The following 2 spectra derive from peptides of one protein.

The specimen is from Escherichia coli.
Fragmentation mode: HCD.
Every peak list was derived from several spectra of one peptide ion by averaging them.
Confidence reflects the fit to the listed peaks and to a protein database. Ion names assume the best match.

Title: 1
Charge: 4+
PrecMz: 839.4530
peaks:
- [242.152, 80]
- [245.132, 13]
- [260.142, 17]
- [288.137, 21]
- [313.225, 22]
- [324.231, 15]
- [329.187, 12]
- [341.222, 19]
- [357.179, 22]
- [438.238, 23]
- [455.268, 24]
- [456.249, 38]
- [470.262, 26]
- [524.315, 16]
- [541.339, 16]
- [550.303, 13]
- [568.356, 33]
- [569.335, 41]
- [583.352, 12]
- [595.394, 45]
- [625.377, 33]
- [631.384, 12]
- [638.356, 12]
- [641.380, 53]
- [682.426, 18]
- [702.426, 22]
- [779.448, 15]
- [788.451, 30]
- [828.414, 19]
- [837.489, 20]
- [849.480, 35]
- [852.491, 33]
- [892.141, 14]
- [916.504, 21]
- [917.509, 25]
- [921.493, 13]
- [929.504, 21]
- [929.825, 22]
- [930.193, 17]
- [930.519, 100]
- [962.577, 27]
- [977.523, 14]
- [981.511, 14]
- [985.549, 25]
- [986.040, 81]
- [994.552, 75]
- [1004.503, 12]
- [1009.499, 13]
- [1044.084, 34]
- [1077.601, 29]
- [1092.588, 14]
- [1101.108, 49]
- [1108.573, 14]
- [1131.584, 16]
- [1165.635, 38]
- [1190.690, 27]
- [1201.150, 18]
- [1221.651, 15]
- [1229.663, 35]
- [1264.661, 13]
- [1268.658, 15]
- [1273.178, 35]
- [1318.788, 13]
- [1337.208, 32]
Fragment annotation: y5 (631.384); y6 +A (702.426); y8 +LF (962.577); y9 +D (1077.601); y10 +L (1190.690); y11 +K (1318.788); y14(2+) +VQQ (837.489); y16(2+) +GE (930.519); y17(2+) +Q (994.552); y18(2+) +V (1044.084); y19(2+) +N (1101.108); y20(2+) +E (1165.635); y21(2+) +A (1201.150); y22(2+) +G (1229.663); y23(2+) +S (1273.178); y25(2+) +GA (1337.208); y26(3+) +L (929.504); b3 +AGL (242.152); b4 +V (341.222); b5 +D (456.249); b6 +I (569.335); b7 +L (682.426); b14 (1268.658); y13-NH3(2+) (779.448); y17-H2O(2+) (985.549); y17-NH3(2+) (986.040); y19-NH3(2+) (1092.588); y23-NH3(2+) (1264.661); b5-H2O (438.238); a4 (313.225); a6 (541.339); internal LGAS (329.187); internal EVQ (357.179); y26(3+) iso1 (929.825)
Peptide call: AGLVDILGASGAENVQGEVQQKLDLFANEKLK (confident)

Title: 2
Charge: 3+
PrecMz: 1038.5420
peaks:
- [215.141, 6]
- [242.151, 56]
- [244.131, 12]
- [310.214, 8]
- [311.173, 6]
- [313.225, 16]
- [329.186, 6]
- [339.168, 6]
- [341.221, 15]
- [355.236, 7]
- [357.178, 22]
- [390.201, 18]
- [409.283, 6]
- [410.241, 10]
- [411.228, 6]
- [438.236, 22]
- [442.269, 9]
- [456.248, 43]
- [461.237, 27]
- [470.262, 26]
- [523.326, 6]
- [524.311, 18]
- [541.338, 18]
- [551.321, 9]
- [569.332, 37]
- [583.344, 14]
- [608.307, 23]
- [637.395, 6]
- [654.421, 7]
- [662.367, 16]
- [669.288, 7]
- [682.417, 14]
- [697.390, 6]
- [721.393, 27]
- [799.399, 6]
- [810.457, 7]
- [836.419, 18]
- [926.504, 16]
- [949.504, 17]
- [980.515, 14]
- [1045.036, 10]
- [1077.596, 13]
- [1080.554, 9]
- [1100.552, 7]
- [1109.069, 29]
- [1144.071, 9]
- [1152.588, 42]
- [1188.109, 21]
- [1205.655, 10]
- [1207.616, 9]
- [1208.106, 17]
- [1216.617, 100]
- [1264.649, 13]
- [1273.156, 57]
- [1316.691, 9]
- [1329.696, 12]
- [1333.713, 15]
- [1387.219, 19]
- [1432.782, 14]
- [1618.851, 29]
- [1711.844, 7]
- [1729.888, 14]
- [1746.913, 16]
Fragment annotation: y3 +NEK (390.201); y4 +A (461.237); y5 +F (608.307); y6 +L (721.393); y7 +D (836.419); y8 +L (949.504); y9 +K (1077.596); y10 +Q (1205.655); y11 +Q (1333.713); y12 +V (1432.782); y14 +GE (1618.851); y15 +Q (1746.913); y17(2+) +NV (980.515); y18(2+) +E (1045.036); y19(2+) +A (1080.554); y20(2+) +G (1109.069); y21(2+) +S (1152.588); y22(2+) +A (1188.109); y23(2+) +G (1216.617); y24(2+) +L (1273.156); y25(2+) +I (1329.696); y26(2+) +D (1387.219); b3 +AGL (242.151); b4 +V (341.221); b5 +D (456.248); b6 +I (569.332); b7 +L (682.417); y11-NH3 (1316.691); y15-NH3 (1729.888); y20-NH3(2+) (1100.552); y21-NH3(2+) (1144.071); y23-H2O(2+) (1207.616); y23-NH3(2+) (1208.106); y24-NH3(2+) (1264.649); b5-H2O (438.236); b6-H2O (551.321); a4 (313.225); a6 (541.338); a7 (654.421); internal LGAS (329.186); internal EVQ-H2O (339.168); internal ILGA (355.236); internal EVQ (357.178)
Peptide call: AGLVDILGASGAENVQGEVQQKLDLFANEK (confident)

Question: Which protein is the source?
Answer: Fructose-1,6-bisphosphatase class 1 (fbp, P0A993).

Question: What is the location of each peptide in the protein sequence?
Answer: AGLVDILGASGAENVQGEVQQKLDLFANEK (43-72), AGLVDILGASGAENVQGEVQQKLDLFANEKLK (43-74).

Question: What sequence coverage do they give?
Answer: Sequence coverage: 32/332 residues, 10%.